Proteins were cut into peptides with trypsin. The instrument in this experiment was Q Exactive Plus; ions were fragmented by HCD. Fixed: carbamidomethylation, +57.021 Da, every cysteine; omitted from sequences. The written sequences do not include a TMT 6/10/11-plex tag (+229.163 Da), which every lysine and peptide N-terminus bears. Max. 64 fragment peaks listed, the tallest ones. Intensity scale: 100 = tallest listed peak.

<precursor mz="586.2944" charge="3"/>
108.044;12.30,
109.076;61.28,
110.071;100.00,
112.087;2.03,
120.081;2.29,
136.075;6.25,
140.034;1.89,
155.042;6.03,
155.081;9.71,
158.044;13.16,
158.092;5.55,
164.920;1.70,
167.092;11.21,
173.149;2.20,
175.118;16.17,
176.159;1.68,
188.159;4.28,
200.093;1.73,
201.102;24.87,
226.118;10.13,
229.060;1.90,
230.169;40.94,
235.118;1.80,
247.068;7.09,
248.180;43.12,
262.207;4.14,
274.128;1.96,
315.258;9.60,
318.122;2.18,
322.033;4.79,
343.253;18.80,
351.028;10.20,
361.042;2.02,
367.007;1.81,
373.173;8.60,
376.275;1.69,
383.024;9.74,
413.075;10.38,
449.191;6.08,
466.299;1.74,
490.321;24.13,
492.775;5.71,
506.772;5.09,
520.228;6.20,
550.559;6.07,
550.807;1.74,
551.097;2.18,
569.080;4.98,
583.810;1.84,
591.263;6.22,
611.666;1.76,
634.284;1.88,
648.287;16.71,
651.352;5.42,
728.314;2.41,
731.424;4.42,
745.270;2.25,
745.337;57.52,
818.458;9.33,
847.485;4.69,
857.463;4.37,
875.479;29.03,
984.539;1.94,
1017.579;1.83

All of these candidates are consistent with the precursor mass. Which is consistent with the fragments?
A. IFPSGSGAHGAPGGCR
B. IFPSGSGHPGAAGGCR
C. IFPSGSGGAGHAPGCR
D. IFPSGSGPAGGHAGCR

Final answer: B, IFPSGSGHPGAAGGCR.

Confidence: 99%
Assigned peaks: y1 (175.118), y4 (449.191), y5 (520.228), y6 (591.263), y7 (648.287), y8 (745.337), y8^2 (373.173), y14^2 (634.284), b1 (343.253), b2 (490.321), b5 (731.424), b6 (818.458), b7 (875.479), b8^2 (506.772), b10^2 (583.810), y1-17 (158.092), y2-17 (318.122), y8-17 (728.314), b7-18 (857.463), a1 (315.258), a7 (847.485), int PG (155.081), int PGA (226.118), int HP (235.118), immonium H (110.071), immonium R-17 (112.087), immonium F (120.081), intact tag (230.169)